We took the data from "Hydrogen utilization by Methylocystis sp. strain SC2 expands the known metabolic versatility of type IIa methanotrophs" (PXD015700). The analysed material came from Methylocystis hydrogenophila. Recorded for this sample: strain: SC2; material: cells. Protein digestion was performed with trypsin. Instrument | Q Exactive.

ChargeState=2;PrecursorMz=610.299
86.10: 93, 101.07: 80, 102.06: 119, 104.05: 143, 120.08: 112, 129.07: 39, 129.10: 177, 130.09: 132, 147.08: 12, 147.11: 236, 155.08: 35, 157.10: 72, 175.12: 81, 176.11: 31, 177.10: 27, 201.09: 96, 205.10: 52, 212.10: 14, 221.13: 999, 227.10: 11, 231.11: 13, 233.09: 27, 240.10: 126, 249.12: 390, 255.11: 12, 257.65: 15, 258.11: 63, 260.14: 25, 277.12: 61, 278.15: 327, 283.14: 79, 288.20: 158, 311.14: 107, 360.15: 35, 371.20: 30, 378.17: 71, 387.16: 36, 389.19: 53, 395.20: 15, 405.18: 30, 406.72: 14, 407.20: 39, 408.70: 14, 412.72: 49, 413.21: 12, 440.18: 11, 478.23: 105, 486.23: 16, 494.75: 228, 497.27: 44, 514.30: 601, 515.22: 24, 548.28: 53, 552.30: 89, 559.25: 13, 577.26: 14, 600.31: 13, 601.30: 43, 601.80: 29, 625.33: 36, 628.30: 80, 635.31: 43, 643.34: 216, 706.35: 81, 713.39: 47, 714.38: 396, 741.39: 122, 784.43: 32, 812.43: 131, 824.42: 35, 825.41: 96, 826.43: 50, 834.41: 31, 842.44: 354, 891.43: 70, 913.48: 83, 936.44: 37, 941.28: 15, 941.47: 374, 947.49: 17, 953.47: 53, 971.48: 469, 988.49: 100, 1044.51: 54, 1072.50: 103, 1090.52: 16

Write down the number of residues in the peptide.
A total of 10 residues.

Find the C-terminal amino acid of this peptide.
Arginine (R)

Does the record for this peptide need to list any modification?
None to report.

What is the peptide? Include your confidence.
#1 TFEQAEPELR, near certain

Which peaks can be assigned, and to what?
86.10 (imm(L/I)) | 101.07 (imm(Q)) | 102.06 (imm(E)) | 120.08 (imm(F)) | 175.12 (y1) | 201.09 (internal-AE) | 221.13 (a2) | 227.10 (internal-EP) | 231.11 (b2-H2O) | 240.10 (internal-EQ-H2O) | 249.12 (b2) | 258.11 (internal-EQ) | 277.12 (internal-FE) | 288.20 (y2) | 360.15 (b3-H2O) | 378.17 (b3) | 405.18 (internal-FEQ) | 412.72 (y7-H2O^2) | 497.27 (y4-NH3) | 514.30 (y4) | 559.25 (b5-H2O) | 577.26 (b5) | 625.33 (y5-H2O) | 643.34 (y5) | 714.38 (y6) | 824.42 (y7-H2O) | 825.41 (y7-NH3) | 842.44 (y7) | 953.47 (y8-H2O) | 971.48 (y8)
Probable second peptide in the scan: TMPGQASPFER [z=2] - 233.09 (b2) | 515.22 (b5) | 548.28 (y4) | 635.31 (y5) | 706.35 (y6) | 834.41 (y7) | 891.43 (y8) | 988.49 (y9)